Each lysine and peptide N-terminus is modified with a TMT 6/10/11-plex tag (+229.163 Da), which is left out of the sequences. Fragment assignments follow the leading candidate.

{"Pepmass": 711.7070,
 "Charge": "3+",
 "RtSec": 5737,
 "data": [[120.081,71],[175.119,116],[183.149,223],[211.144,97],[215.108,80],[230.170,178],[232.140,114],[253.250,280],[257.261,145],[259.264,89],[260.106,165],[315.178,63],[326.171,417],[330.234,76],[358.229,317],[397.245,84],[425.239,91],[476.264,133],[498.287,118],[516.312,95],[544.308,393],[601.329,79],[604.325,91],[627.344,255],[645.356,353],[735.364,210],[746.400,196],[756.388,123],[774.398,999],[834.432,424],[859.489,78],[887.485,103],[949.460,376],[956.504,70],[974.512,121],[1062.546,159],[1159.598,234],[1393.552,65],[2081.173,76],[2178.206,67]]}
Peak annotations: 175.119 (y1), 232.140 (y2), 476.264 (y4), 604.325 (y5), 735.364 (y6), 834.432 (y7), 949.460 (y8), 1062.546 (y9), 1159.598 (y10), 358.229 (b2), 544.308 (b3), 645.356 (b4), 774.398 (b5), 887.485 (b6), 974.512 (b7), 627.344 (b4-H2O), 756.388 (b5-H2O), 956.504 (b7-H2O), 330.234 (a2), 516.312 (a3), 746.400 (a5), 859.489 (a6), 183.149 (int(PL-CO)), 211.144 (int(PL)), 260.106 (int(MQ)), 326.171 (int(PLD)), 425.239 (int(PLDV)), 230.170 (whole tag)
Peptide: GAWTELSPLDVMQMLGR, probability 99%
Theoretical neutral mass: 2132.0961 Da | Intensity explained: 84% | Backbone bonds with an ion: 14 of 16 | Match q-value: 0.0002 | Measured neutral mass: 2132.099 Da

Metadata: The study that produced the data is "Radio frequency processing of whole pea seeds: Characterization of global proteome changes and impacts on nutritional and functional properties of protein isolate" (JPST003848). The sample is from Lathyrus oleraceus subsp. oleraceus. Recorded for this sample: material: seed protein isolate. Digestion enzyme: trypsin. Mass spectrometer: Q Exactive.